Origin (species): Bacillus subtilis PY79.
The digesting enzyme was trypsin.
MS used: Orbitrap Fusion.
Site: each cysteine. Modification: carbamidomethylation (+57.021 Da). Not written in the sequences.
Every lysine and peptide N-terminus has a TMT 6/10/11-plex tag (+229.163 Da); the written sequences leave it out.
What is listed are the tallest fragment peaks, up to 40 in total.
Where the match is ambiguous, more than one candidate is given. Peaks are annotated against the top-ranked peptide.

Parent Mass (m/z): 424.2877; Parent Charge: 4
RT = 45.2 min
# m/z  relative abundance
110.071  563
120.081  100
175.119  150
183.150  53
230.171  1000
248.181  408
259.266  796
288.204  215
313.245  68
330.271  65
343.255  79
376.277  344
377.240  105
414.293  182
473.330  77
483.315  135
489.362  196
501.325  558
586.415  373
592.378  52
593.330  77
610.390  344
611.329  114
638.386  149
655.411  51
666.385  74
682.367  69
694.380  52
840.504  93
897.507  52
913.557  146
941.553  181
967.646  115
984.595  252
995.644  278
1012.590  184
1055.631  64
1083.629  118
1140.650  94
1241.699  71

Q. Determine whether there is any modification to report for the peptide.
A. None to report.

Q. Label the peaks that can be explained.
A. imm(H) = 110.071 | tag ion = 230.171 | b1+ = 343.255 | y1+ = 376.277 | b2+ = 414.293 | a3+ = 473.330 | b3-H2O+ = 483.315 | y2+ = 489.362 | b3+ = 501.325 | y3+ = 586.415 | a4+ = 610.390 | b4+ = 638.386 | a5+ = 967.646 | b5+ = 995.644

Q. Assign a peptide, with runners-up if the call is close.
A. LASHKLPIK (99%)